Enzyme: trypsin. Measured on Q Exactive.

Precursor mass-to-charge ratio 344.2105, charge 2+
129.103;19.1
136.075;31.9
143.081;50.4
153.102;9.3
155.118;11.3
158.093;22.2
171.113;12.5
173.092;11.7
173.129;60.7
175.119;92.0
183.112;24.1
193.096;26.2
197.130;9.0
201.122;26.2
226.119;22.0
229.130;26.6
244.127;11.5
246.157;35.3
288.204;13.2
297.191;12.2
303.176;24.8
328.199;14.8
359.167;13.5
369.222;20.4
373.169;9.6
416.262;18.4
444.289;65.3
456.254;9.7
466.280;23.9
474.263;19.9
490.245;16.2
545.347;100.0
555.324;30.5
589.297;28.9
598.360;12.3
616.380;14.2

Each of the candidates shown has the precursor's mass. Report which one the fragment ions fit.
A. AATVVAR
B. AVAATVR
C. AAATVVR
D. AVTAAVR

The answer is A. Totals of matched b and y ions: 7 for A, 3 for B, 4 for C and 4 for D.

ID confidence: almost certain, 98%
Annotation:
y1	175.119
y2	246.157
y4	444.289
y5	545.347
y6	616.380
b2	143.081
b3	244.127
y1-NH3	158.093
y2-NH3	229.130
y3-NH3	328.199
y6-H2O	598.360
b3-H2O	226.119
internal VA	171.113
internal AT	173.092
internal TV-CO	173.129
internal TV-H2O	183.112
internal TV	201.122